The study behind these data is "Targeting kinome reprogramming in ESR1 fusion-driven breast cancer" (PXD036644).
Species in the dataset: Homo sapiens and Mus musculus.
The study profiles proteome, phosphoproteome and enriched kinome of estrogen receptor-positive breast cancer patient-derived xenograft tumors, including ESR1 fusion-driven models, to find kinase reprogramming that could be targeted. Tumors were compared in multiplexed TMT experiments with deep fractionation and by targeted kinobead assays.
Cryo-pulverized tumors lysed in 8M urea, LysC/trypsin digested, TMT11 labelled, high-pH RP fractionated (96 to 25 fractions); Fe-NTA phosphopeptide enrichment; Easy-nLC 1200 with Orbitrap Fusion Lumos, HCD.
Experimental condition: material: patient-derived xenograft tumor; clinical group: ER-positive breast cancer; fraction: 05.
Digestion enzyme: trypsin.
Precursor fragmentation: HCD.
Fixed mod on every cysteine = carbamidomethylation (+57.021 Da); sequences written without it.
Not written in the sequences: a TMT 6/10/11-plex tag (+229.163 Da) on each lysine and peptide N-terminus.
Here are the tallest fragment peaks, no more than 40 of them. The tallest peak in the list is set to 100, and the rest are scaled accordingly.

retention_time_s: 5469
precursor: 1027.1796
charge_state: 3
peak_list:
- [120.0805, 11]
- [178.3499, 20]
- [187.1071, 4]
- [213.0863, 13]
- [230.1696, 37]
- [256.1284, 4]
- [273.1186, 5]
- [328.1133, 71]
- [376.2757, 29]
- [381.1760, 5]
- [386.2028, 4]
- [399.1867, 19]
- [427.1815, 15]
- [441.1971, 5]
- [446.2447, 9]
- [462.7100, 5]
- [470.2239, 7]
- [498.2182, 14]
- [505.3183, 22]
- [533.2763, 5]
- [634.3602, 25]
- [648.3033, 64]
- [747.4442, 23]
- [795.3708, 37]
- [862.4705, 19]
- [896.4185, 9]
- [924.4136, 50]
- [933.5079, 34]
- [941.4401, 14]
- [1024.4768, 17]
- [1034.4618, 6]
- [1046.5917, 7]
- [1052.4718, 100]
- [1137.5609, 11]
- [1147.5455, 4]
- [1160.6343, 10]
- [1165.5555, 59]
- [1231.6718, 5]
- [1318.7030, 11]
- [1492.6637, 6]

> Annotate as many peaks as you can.
| m/z | ion |
|---|---|
| 376.2757 | y1 +K |
| 505.3183 | y2 +E |
| 634.3602 | y3 +E |
| 747.4442 | y4 +I |
| 862.4705 | y5 +D |
| 933.5079 | y6 +A |
| 1046.5917 | y7 +I |
| 1160.6343 | y8 +N |
| 1231.6718 | y9 +A |
| 1318.7030 | y10 +S |
| 446.2447 | b2 +SE |
| 533.2763 | b3 +S |
| 648.3033 | b4 +D |
| 795.3708 | b5 +F |
| 924.4136 | b6 +E |
| 1052.4718 | b7 +Q |
| 1165.5555 | b8 +L |
| 1492.6637 | b11 +PDD |
| 1034.4618 | b7-H2O |
| 1147.5455 | b8-H2O |
| 896.4185 | a6 |
| 1024.4768 | a7 |
| 1137.5609 | a8 |
| 187.1071 | internal-VS |
| 213.0863 | internal-PD |
| 273.1186 | internal-SAN |
| 328.1133 | internal-PDD |
| 386.2028 | internal-SANI |
| 427.1815 | internal-PDDV |
| 441.1971 | internal-LPDD |
| 498.2182 | internal-PDDVA |
| 120.0805 | imm(F) |
| 230.1696 | cleaved tag |

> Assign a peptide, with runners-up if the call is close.
SESDFEQLPDDVAVSANIADIEEK
Conf.: confident

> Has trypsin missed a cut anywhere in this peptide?
None present.